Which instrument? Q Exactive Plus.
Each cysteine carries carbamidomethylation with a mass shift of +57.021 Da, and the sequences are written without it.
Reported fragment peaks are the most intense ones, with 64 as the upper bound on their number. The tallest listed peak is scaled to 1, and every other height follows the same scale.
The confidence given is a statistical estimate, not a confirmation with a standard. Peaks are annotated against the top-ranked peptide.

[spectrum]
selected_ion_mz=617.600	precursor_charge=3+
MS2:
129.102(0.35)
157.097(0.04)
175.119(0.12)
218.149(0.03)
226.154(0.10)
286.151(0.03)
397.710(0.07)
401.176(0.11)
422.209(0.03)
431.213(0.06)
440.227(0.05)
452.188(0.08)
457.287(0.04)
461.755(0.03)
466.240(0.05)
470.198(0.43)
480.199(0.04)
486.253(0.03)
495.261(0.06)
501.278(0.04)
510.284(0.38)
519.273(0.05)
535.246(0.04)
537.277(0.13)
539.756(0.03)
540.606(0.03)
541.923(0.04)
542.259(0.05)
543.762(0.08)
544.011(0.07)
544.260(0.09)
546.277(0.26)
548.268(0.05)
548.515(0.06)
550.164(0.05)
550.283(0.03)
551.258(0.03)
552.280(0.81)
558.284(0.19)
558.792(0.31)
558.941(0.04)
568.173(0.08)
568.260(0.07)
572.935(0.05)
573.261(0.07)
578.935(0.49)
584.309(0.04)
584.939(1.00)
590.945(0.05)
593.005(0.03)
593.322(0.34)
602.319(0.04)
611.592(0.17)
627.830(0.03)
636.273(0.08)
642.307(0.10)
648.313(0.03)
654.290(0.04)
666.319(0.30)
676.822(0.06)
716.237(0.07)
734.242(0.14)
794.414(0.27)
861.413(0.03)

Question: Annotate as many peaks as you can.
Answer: 584.939: parent-H3PO4(3+); 470.198: b4-H3PO4; 510.284: y8(2+); 593.322: y10-H3PO4(2+); 666.319: y5; 794.414: y6; 611.592: parent-H2O(3+); 734.242: b6-H3PO4; 537.277: y4; 175.119: y1; 401.176: b3; 642.307: y10(2+); 226.154: int PK; 568.173: b4; 397.710: y6(2+); 676.822: y11-H3PO4(2+); 466.240: y3; 519.273: y4-H2O; 550.164: b4-H2O; 501.278: y8-H2O(2+); 480.199: b8-H3PO4(2+); 648.313: y5-H2O; 461.755: y7(2+); 286.151: b2

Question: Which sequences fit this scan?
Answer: ERDS[Phospho]PS[Phospho]PKKEAYQR
Est. probability: 99%
Other possibilities: none close

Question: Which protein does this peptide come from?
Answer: Pre-mRNA-splicing factor CWC25 homolog (Cwc25, Q9DBF7), residues 304 to 317.

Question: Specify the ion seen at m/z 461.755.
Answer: You are looking at y7(2+) at m/z 461.755, which corresponds to the last 7 residues (KKEAYQR), charge 2+.